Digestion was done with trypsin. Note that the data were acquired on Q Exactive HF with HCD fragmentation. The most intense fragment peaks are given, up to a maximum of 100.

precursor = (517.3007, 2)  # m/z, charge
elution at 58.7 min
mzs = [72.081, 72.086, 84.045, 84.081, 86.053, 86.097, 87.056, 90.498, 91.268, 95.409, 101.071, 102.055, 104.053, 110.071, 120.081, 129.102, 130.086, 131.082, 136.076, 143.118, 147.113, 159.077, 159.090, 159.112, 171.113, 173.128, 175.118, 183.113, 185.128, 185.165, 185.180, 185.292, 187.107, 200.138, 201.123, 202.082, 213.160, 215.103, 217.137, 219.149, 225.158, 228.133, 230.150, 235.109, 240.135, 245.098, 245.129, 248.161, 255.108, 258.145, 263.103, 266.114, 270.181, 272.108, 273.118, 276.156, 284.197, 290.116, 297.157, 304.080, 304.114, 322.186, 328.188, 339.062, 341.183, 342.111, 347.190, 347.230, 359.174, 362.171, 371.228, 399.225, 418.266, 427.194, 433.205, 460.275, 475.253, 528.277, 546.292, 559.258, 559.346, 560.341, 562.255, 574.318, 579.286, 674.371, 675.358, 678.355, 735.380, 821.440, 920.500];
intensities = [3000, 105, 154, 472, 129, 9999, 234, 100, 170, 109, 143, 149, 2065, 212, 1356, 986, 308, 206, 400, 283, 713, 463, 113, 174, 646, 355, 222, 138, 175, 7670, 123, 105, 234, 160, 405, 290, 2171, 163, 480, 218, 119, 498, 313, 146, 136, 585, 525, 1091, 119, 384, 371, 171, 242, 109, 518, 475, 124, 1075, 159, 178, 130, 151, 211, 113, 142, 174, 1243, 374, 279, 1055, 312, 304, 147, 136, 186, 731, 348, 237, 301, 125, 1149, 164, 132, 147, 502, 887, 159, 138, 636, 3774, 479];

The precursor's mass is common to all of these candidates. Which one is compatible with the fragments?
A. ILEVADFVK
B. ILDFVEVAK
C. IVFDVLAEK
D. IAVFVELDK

C, namely IVFDVLAEK. Matched b and y ions per candidate: 2 for A, 2 for B, 11 for C and 4 for D.

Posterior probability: 99%
Matched peaks: 72.08 = V immonium; 84.05 = E-H2O immonium; 84.08 = K-NH3 immonium; 86.10 = L/I immonium; 102.06 = E immonium; 120.08 = F immonium; 129.10 = y1-H2O; 130.09 = y1-NH3; 147.11 = y1; 185.13 = int LA; 185.17 = a2; 187.11 = int DV-CO; 213.16 = b2; 215.10 = int DV; 235.11 = int FD-CO; 258.15 = y2-H2O; 263.10 = int FD; 276.16 = y2; 284.20 = int VLA; 328.19 = int DVL; 347.19 = y3; 362.17 = int VFD; 399.23 = int DVLA; 460.28 = y4; 475.25 = b4; 559.35 = y5; 574.32 = b5; 674.37 = y6; 821.44 = y7; 920.50 = y8